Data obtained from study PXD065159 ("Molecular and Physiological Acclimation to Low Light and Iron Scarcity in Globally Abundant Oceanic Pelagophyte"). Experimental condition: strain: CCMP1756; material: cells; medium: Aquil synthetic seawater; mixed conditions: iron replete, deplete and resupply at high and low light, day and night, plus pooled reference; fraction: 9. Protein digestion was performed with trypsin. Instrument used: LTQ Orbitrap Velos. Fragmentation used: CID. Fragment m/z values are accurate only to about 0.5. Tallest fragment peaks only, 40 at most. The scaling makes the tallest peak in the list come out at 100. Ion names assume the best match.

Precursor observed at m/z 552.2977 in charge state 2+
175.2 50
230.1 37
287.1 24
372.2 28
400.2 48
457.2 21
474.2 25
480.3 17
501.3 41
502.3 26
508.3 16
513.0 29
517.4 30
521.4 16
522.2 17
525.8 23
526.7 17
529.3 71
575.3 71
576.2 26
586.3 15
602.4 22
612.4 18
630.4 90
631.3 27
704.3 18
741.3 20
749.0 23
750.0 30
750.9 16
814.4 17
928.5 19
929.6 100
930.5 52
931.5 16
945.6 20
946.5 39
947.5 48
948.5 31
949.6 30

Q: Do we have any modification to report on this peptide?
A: Yes, the peptide bears a TMT 6/10/11-plex tag on the N-terminus.

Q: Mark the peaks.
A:
- 175.2: y1 +R
- 474.2: y4 +PSD
- 575.3: y5 +T
- 704.3: y6 +E
- 287.1: b1 +(tmt)-G
- 400.2: b2 +L
- 529.3: b3 +E
- 630.4: b4 +T
- 814.4: b6 +PS
- 929.6: b7 +D
- 457.2: y4-NH3
- 612.4: b4-H2O
- 372.2: a2
- 501.3: a3
- 602.4: a4
- 576.2: y5 isotope
- 631.3: b4 isotope
- 930.5: b7 isotope

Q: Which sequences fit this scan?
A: (tmt)-GLETPSDR
ID confidence: 0.99
Runners-up: none

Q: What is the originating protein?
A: Actin-related protein 2/3 complex subunit 5 (PECAL_3P14180, A0A8J2SFY0), residues 62 to 69.

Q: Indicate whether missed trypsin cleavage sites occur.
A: Missed sites: 0.

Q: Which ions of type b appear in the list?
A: b1, b2, b3, b4, b6 and b7.